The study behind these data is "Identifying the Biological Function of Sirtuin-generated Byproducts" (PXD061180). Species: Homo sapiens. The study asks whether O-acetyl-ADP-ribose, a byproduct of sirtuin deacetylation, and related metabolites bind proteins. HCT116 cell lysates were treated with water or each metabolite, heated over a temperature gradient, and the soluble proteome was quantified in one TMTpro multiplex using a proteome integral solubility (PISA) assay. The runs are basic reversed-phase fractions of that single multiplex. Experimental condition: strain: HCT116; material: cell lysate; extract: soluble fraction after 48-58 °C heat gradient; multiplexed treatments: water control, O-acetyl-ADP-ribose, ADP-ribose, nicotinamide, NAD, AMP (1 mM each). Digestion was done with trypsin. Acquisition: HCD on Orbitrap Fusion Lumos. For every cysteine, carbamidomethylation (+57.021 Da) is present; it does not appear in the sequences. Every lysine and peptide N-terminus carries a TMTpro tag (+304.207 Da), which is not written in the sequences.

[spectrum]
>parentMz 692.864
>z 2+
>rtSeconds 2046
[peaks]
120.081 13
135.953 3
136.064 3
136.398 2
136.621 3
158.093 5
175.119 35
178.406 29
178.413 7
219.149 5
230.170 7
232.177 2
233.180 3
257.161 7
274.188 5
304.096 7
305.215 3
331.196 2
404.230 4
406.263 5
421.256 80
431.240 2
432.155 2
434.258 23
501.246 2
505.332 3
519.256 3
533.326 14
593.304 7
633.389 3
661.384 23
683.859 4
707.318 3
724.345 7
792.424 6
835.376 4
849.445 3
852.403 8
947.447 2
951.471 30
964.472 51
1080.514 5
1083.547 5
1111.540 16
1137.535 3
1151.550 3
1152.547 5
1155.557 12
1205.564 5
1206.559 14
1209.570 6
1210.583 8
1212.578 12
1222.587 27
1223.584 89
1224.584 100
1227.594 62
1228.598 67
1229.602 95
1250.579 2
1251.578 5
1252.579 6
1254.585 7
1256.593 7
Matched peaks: 175.119 [y_1+ +R], 274.188 [y_2+ +V], 421.256 [y_3+ +F], 593.304 [y_5+ +GD], 724.345 [y_6+ +M], 852.403 [y_7+ +Q], 951.471 [y_8+ +V], 434.258 [b_1+ +E], 533.326 [b_2+ +V], 661.384 [b_3+ +Q], 792.424 [b_4+ +M], 849.445 [b_5+ +G], 964.472 [b_6+ +D], 1111.540 [b_7+ +F], 158.093 [y_1-NH3+], 257.161 [y_2-NH3+], 404.230 [y_3-NH3+], 519.256 [y_4-NH3+], 707.318 [y_6-NH3+], 835.376 [y_7-NH3+], 947.447 [b_6-NH3+], 406.263 [a_1+], 505.332 [a_2+], 633.389 [a_3+], 1083.547 [a_7+], 683.859 [precursor-H2O++], 304.096 [int. MGD], 432.155 [int. QMGD], 120.081 [immonium F], 305.215 [tag ion]
ID: EVQMGDFVR - 99%
Matched intensity: 38% | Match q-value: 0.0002 | From protein: Peptidyl-prolyl cis-trans isomerase FKBP10 (FKBP10, Q96AY3) | Residues: 58-66 | Precursor neutral mass: 1383.713 Da | Order not shown by the fragments: none